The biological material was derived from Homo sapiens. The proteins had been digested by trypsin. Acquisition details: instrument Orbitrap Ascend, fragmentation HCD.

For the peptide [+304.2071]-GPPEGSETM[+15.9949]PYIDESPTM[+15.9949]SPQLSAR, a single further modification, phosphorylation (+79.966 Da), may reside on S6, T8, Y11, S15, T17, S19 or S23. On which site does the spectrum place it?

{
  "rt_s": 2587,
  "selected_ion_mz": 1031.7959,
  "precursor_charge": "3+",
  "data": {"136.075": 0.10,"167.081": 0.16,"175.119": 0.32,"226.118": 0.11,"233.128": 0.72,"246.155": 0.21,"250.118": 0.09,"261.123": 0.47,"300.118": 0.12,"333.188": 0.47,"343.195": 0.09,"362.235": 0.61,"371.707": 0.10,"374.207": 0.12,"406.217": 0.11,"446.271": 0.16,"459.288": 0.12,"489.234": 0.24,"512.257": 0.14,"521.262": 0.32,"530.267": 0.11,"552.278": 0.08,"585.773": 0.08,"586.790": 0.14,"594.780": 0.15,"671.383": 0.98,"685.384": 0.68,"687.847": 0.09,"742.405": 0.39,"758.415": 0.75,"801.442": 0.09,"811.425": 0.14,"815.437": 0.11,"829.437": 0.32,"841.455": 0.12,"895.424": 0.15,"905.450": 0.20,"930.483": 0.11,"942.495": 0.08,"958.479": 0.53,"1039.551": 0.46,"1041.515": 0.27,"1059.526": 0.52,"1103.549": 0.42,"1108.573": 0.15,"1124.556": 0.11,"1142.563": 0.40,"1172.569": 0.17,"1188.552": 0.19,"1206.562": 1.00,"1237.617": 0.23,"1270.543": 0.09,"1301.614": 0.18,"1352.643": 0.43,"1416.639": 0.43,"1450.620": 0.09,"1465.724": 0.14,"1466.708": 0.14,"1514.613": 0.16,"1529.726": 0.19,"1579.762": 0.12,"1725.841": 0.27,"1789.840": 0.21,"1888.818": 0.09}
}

When tested against y10++ at 552.278 and y10 at 1103.549, the placement at S15 holds and the placement at T17 does not. Localization to S15 is in line with y11 at 1270.543, y13 at 1514.613 and b12 at 1579.762; localization to Y11 is not. ion(s): y7 at 758.415, y8 at 905.450 and y10 at 1103.549 | fits: S15 | does not fit: S19. It sits on S15: [+304.2071]-GPPEGSETM[+15.9949]PYIDES[+79.9663]PTM[+15.9949]SPQLSAR.

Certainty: confident, 99%
Peak labels:
- immonium Y, 136.075
- y1, 175.119
- internal PQ, 226.118
- internal PY-CO, 233.128
- y2, 246.155
- internal PY, 261.123
- y3, 333.188
- b1, 362.235
- internal PYI, 374.207
- y4, 446.271
- b2, 459.288
- internal PYID, 489.234
- y10++, 552.278
- y11-H3PO4++, 586.790
- y6, 671.383
- b4, 685.384
- b5, 742.405
- y7, 758.415
- a6, 801.442
- b6-H2O, 811.425
- b6, 829.437
- y8-CH4SO, 841.455
- y16-H3PO4++, 895.424
- y8, 905.450
- a7, 930.483
- y9-CH4SO, 942.495
- b7, 958.479
- y10-CH4SO, 1039.551
- b8-H2O, 1041.515
- b8, 1059.526
- y10, 1103.549
- b9-CH4SO, 1142.563
- y11-H3PO4, 1172.569
- b9-H2O, 1188.552
- b9, 1206.562
- y11, 1270.543
- y12-H3PO4, 1301.614
- y13-H3PO4, 1416.639
- y13-CH4SO, 1450.620
- y13, 1514.613
- y14-H3PO4, 1529.726
- b12, 1579.762
- y16-H3PO4, 1789.840